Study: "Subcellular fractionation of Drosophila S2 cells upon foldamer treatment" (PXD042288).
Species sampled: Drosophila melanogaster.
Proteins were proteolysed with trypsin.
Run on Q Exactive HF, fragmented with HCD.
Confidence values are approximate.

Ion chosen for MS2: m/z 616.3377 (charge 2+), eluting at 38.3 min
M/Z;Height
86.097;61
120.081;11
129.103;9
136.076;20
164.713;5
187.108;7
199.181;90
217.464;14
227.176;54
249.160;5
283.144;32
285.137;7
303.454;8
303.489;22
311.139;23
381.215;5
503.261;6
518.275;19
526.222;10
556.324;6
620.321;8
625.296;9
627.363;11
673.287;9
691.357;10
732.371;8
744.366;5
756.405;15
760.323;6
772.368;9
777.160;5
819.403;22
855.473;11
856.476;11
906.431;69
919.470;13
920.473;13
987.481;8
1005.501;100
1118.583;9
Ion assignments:
381.22  y3
518.28  y4
732.37  y6
819.40  y7
906.43  y8
1005.50  y9
503.26  y9(2+)
1118.58  y10
227.18  b2
129.10  y1-H2O
987.48  y9-H2O
199.18  a2
187.11  int VS
285.14  int HF
86.10  L/I immonium
120.08  F immonium
Rank 1: LIVSSDVHFSK 99%
Modifications: none
Chemical formula: C56H90N14O17
Calculated mass: 1230.6608 Da
Precursor error: +0.0 ppm
Backbone bonds with an ion: 7 of 10
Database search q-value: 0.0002
Taxon: Drosophila melanogaster
Neutral mass: 1230.661 Da
Residues whose order the peaks leave open: D6-V7, F9-K11